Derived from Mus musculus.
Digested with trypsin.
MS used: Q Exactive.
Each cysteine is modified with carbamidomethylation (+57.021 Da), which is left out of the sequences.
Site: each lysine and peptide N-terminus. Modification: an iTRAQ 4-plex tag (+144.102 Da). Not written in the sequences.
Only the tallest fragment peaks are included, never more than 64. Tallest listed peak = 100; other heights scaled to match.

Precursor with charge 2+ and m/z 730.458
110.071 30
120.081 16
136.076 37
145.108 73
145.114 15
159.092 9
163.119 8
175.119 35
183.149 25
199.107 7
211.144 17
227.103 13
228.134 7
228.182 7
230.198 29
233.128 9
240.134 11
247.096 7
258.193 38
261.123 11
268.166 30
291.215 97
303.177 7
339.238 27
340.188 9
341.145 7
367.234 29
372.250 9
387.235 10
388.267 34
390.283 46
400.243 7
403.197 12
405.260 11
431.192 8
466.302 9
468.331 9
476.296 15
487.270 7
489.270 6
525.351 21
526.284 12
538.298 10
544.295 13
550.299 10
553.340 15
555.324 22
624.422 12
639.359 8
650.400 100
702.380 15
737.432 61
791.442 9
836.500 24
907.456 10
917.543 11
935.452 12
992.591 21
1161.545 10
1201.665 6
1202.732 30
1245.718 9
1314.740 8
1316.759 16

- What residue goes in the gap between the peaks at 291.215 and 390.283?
  Difference 99.068, in line with valine (V) (residue mass 99.068).

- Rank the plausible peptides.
  LPLGVVSPYVK (very high, 99%)

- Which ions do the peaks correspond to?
  136.08 = Imm-Y; 145.11 = tag ion; 183.15 = int(PL-CO); 211.14 = int(PL); 230.20 = a1; 233.13 = int(PY-CO); 258.19 = b1; 261.12 = int(PY); 268.17 = int(PLG); 291.22 = y1; 367.23 = int(PLGV); 390.28 = y2; 466.30 = int(PLGVV); 468.33 = b3; 525.35 = b4; 624.42 = b5; 650.40 = y4; 737.43 = y5; 836.50 = y6; 992.59 = y8; 1202.73 = y10